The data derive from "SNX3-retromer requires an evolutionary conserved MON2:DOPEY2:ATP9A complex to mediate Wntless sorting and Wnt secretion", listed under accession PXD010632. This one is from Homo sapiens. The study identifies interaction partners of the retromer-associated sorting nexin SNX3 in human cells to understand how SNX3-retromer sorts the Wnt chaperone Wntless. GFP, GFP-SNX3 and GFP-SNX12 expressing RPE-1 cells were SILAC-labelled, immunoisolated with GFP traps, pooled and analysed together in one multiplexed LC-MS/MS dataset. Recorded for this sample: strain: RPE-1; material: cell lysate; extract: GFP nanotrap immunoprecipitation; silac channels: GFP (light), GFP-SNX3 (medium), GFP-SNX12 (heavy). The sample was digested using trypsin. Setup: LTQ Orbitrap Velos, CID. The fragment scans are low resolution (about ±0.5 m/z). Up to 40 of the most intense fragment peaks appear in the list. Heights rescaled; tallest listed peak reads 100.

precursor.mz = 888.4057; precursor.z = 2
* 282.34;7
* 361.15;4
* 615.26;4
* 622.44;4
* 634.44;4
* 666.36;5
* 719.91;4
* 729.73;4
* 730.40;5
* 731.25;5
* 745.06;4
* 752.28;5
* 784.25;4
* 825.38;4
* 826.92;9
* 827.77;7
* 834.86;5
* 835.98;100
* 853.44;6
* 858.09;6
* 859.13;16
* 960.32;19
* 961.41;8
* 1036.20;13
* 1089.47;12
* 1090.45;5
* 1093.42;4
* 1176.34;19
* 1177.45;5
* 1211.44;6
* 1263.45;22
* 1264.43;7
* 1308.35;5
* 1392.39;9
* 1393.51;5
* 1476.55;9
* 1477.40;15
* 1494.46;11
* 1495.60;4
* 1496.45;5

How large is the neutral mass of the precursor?
First m/z − 1.00728, then × 2: 1774.797 Da.

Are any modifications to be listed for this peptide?
Yes. Modification(s): oxidation on M12 and a heavy SILAC label on R16.

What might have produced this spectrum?
LAAQESSETEDM[Oxidation]SVPR[Label:13C(6)15N(4)] [almost certain]

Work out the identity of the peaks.
ion	m/z
y5	615.26
y7	859.13
y8	960.32
y8 M+1	961.41
y9	1089.47
y9 M+1	1090.45
y10	1176.34
y10 M+1	1177.45
y11	1263.45
y11 M+1	1264.43
b12	1308.35
y12	1392.39
y12 M+1	1393.51
b14-H2O	1476.55
b14-NH3	1477.40
b14	1494.46
b14 M+1	1495.60

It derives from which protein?
WASH complex subunit 2A (WASHC2A, Q641Q2), residues 1048 to 1063.

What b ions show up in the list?
b12 and b14.